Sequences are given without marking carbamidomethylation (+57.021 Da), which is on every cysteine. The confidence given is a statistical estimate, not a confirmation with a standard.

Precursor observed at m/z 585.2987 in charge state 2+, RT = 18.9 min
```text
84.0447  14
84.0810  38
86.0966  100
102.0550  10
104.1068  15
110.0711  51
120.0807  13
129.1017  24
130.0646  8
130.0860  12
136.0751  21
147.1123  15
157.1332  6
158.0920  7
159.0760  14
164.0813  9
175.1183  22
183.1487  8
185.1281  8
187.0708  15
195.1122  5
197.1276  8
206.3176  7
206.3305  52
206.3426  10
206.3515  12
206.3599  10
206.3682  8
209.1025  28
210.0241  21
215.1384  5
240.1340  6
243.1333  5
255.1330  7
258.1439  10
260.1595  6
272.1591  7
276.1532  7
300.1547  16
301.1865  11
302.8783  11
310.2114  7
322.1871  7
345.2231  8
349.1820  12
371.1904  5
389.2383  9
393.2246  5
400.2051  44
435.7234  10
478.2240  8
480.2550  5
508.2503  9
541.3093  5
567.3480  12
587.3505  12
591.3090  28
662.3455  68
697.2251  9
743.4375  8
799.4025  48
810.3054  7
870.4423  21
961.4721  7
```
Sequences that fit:
1. N[+0.9840]ALAHALQ[+0.9840]SSR [0.98]
PTMs: deamidation on N1 and deamidation on Q8
Calculated monoisotopic mass: 1168.5837 Da
Precursor error: -0.7 ppm
Intensity explained: 55%
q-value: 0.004
Observed mass: 1168.583 Da
Stretches of unproven order: N1-A2
Matched peaks:
y1: 175.1183
y3: 349.1820
y4: 478.2240
y5: 591.3090
y6: 662.3455
y7: 799.4025
y7^2: 400.2051
y8: 870.4423
y8^2: 435.7234
b2: 187.0708
b3: 300.1547
b4: 371.1904
b5: 508.2503
y1-NH3: 158.0920
a2: 159.0760
a3: 272.1591
a5: 480.2550
internal AL-CO: 157.1332
internal AL: 185.1281
internal AH: 209.1025
internal LQ[+0.9840]-CO: 215.1384
internal LQ[+0.9840]: 243.1333
internal LAH: 322.1871
internal ALAH: 393.2246
Imm-L/I: 86.0966
Imm-H: 110.0711

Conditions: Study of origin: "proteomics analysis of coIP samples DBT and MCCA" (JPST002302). The sample was sourced from Mus musculus. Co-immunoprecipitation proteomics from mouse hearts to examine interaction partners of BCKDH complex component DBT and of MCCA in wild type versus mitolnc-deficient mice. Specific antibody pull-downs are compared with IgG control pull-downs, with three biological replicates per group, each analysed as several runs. Conditions of this sample: treatment: anti-MCCA antibody pull-down. Peptides were produced with trypsin as the protease. MS2 spectra: HCD, acquired on Q Exactive.